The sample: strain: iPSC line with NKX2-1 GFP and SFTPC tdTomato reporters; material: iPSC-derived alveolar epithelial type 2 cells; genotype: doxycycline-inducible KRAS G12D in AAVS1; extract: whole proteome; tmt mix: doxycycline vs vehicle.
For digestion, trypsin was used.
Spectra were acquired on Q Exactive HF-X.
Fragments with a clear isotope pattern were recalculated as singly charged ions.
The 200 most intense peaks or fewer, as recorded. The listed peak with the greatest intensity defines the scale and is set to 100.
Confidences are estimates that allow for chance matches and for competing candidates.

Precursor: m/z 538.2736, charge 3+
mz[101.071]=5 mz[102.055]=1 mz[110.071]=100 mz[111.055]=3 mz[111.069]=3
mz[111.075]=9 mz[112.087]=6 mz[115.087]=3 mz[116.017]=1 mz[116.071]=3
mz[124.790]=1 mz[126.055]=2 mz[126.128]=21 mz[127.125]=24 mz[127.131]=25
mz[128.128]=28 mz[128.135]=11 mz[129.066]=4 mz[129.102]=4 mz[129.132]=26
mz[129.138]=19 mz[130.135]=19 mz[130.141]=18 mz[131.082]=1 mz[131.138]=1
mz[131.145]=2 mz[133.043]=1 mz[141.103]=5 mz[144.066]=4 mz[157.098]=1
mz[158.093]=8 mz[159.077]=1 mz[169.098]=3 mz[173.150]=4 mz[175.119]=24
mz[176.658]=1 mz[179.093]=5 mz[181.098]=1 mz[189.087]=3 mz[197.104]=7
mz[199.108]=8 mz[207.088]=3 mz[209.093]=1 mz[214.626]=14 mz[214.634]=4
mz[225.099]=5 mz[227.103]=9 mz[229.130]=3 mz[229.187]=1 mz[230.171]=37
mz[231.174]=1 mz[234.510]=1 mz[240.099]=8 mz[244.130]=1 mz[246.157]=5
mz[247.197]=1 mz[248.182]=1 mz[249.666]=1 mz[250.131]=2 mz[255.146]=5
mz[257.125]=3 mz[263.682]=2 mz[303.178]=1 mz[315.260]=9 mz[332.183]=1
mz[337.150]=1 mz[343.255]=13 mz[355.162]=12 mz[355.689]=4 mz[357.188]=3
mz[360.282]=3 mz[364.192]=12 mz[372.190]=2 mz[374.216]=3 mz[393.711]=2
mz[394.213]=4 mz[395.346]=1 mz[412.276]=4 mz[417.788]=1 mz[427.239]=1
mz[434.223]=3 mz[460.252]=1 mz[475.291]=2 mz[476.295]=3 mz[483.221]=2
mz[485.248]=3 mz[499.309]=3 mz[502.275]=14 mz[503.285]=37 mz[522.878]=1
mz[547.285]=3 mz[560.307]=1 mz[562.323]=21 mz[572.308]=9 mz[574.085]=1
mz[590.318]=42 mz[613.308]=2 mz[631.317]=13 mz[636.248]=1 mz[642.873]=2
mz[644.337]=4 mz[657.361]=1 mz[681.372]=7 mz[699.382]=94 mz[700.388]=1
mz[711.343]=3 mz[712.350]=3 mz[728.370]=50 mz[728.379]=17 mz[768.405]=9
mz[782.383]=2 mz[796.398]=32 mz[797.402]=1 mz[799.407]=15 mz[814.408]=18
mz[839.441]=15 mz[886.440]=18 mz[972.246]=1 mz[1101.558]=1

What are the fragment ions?
175.119 -> y1 +R, 246.157 -> y2 +A, 374.216 -> y3 +Q, 502.275 -> y4 +Q, 631.317 -> y5 +E, 728.370 -> y6 +P, 799.407 -> y7 +A, 886.440 -> y8 +S, 343.255 -> b1 +(tmt)-I, 503.285 -> b2 +C(cam), 590.318 -> b3 +S, 364.192 -> b4(2+) +H, 814.408 -> b5 +S, 158.093 -> y1-17, 229.130 -> y2-17, 357.188 -> y3-17, 485.248 -> y4-17, 613.308 -> y5-18, 711.343 -> y6-17, 782.383 -> y7-17, 572.308 -> b3-18, 796.398 -> b5-18, 434.223 -> b6-18(2+), 315.260 -> a1, 475.291 -> a2, 562.323 -> a3, 131.082 -> internal-SA-28, 141.103 -> internal-AP-28, 159.077 -> internal-SA, 169.098 -> internal-AP, 197.104 -> internal-SH-28, 199.108 -> internal-PE-28, 207.088 -> internal-SH-18, 209.093 -> internal-PE-18, 225.099 -> internal-SH, 227.103 -> internal-PE, 257.125 -> internal-QQ, 337.150 -> internal-PEQ-18, 355.162 -> internal-PEQ, 483.221 -> internal-PEQQ, 101.071 -> imm(Q), 102.055 -> imm(E), 110.071 -> imm(H), 112.087 -> imm(R-17), 133.043 -> imm(C(cam)), 230.171 -> tag ion, 126.128 -> tag reporter, 127.125 -> tag reporter, 127.131 -> tag reporter, 128.128 -> tag reporter, 128.135 -> tag reporter, 129.132 -> tag reporter, 129.138 -> tag reporter, 130.135 -> tag reporter, 130.141 -> tag reporter, 131.138 -> tag reporter, 131.145 -> tag reporter, 111.075 -> imm(H) iso1, 231.174 -> tag ion iso1, 797.402 -> b5-18 iso1

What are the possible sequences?
(tmt)-IC(cam)SHSAPEQQAR [near certain, 99%]

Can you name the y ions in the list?
y1, y2, y3, y4, y5, y6, y7 and y8.